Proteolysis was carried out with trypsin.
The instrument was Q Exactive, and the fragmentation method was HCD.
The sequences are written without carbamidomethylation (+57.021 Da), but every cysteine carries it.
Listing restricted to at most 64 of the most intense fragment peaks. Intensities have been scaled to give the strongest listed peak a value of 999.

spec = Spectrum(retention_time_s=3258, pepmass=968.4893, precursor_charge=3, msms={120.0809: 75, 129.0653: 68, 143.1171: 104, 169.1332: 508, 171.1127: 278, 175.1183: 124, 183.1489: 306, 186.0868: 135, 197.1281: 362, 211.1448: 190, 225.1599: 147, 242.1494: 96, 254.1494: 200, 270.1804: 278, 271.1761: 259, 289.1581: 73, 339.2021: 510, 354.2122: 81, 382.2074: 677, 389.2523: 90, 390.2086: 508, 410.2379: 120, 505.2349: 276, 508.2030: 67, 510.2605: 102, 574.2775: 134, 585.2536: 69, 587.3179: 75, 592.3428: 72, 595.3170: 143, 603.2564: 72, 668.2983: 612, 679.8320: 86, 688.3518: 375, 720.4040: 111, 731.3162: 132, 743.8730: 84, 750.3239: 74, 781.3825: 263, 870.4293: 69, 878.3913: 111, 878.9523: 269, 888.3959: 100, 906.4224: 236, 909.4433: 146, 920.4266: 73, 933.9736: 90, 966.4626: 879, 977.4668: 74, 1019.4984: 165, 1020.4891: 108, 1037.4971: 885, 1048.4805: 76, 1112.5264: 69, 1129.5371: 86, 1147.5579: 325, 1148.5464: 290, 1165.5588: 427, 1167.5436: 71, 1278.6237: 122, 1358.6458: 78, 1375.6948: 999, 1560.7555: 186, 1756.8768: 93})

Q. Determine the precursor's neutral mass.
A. A neutral mass of 2902.446 Da follows from (m/z − 1.00728) × 3.

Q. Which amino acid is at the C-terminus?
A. Arginine, symbol R.

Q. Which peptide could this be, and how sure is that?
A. VAVFSTGDELQPVGQPLQAGQIYDTNR
Conf.: very high

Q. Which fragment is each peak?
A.
* 120.0809 = Imm-F
* 129.0653 = int AG
* 143.1171 = a(2)
* 169.1332 = int PV-CO
* 171.1127 = b(2)
* 175.1183 = y(1)
* 183.1489 = int PL-CO
* 186.0868 = int GQ
* 197.1281 = int PV
* 211.1448 = int PL
* 242.1494 = int LQ
* 254.1494 = int PVG
* 270.1804 = b(3)
* 289.1581 = y(2)
* 339.2021 = int LQP
* 382.2074 = int QPVG
* 390.2086 = y(3)
* 410.2379 = int PLQA
* 505.2349 = y(4)
* 574.2775 = y(10)-H2O++
* 587.3179 = b(6)-H2O
* 592.3428 = int PVGQPL
* 595.3170 = int PLQAGQ
* 668.2983 = y(5)
* 679.8320 = y(12)-NH3++
* 688.3518 = y(12)++
* 743.8730 = y(13)-NH3++
* 781.3825 = y(6)
* 870.4293 = y(16)-NH3++
* 878.9523 = y(16)++
* 906.4224 = b(9)
* 909.4433 = y(7)
* 933.9736 = y(17)-H2O++
* 966.4626 = y(8)
* 1019.4984 = b(10)
* 1037.4971 = y(9)
* 1129.5371 = b(11)-H2O
* 1147.5579 = b(11)
* 1165.5588 = y(10)
* 1375.6948 = y(12)
* 1560.7555 = y(14)
* 1756.8768 = y(16)

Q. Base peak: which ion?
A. m/z 1375.6948 is due to y(12), that is, the last 12 residues (PLQAGQIYDTNR), charge 1+.

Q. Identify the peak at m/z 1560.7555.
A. m/z 1560.7555: y(14), the last 14 residues (GQPLQAGQIYDTNR), charge 1+.

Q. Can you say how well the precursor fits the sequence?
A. The theoretical value, m/z 968.4893, yields a relative error of 0.0 ppm.

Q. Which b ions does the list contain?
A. b2, b3, b9, b10 and b11.